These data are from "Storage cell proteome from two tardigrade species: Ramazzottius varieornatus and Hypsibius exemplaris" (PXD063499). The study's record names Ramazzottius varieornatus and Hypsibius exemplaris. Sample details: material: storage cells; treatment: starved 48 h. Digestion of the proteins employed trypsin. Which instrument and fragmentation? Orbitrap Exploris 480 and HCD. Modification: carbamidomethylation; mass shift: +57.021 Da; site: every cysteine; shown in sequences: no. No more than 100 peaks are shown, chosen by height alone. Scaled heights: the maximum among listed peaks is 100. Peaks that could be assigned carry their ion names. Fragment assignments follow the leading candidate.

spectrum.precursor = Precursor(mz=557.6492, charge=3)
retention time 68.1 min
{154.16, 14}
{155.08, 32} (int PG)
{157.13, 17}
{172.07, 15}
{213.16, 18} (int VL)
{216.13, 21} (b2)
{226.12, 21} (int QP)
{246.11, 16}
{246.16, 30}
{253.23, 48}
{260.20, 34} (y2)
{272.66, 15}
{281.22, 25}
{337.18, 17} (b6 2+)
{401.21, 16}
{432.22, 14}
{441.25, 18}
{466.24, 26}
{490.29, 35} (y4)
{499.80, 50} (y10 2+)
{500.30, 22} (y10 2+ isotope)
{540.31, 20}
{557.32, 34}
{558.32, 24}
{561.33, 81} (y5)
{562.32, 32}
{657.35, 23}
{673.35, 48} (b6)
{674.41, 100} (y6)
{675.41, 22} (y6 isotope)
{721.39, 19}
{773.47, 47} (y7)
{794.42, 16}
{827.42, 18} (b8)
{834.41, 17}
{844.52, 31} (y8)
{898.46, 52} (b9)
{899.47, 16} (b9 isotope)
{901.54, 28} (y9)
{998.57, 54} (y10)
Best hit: SKLDTQPGAVLATELK (99%)
Modified residues: none; Elemental formula: C73H127N19O25; Calculated monoisotopic mass: 1669.9251 Da; Matched intensity: 63%; Cleavages seen: 9 of 15; Residues whose order the peaks leave open: S1-K2, L3-Q6, T13-E14, L15-K16